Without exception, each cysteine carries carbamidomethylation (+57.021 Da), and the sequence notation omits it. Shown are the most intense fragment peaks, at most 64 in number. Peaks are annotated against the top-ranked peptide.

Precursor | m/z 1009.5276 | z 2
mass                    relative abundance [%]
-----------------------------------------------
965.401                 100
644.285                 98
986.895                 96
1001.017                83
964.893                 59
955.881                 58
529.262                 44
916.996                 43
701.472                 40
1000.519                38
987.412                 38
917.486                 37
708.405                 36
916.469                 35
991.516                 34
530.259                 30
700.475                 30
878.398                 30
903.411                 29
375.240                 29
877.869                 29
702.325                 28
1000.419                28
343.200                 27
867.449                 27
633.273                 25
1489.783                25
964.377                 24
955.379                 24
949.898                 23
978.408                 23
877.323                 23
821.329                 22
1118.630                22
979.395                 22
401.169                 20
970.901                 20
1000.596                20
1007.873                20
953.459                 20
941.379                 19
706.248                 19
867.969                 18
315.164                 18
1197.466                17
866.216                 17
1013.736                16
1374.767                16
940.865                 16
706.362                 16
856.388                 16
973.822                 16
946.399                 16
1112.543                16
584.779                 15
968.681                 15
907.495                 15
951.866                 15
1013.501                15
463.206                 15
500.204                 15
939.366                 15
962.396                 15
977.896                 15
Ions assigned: nothing assigned
Peptide matches: unknown
Neutral mass: 2017.041 Da

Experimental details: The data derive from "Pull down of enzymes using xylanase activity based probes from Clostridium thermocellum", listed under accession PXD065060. Derived from Acetivibrio thermocellus DSM 2360. The sample: strain: DSM 2360; material: secretome; medium: MTC medium with cellobiose. The peptides result from digestion with trypsin. Run on timsTOF HT.